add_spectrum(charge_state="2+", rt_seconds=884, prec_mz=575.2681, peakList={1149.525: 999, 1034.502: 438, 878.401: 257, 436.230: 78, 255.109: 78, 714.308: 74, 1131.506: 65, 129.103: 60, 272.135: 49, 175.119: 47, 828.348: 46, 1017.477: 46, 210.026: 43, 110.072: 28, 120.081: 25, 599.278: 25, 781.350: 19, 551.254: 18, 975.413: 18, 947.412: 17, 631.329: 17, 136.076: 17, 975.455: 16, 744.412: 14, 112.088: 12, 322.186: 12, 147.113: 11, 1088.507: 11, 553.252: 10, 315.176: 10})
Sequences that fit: {"DRPTEN[Deamidated]NFR": "99%"}
Modified residues: deamidation on N6
Calculated monoisotopic mass: 1148.5210 Da
Bond coverage: 7 of 8
Protein: Oxidoreductase, zincbinding dehydrogenase superfamily protein (ACA1_315630, L8GYF9)
Residues: 19-27
Organism: Acanthamoeba castellanii
Order not fixed by the main ion series: T4-E5
Fragment matches: 1149.525: parent+; 1034.502: y8+; 878.401: y7+; 436.230: y3+; 255.109: b2-NH3+; 714.308: b6+; 272.135: b2+; 175.119: y1+; 828.348: b7+; 1017.477: y8-NH3+; 120.081: imm F; 599.278: b5+; 781.350: y6+; 551.254: y4+; 975.413: b8+; 112.088: imm R-NH3; 322.186: y2+

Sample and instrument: Origin (species): Acanthamoeba castellanii str. Neff. Sample details: strain: Neff; material: purified mature cyst walls. The proteins underwent trypsin digestion.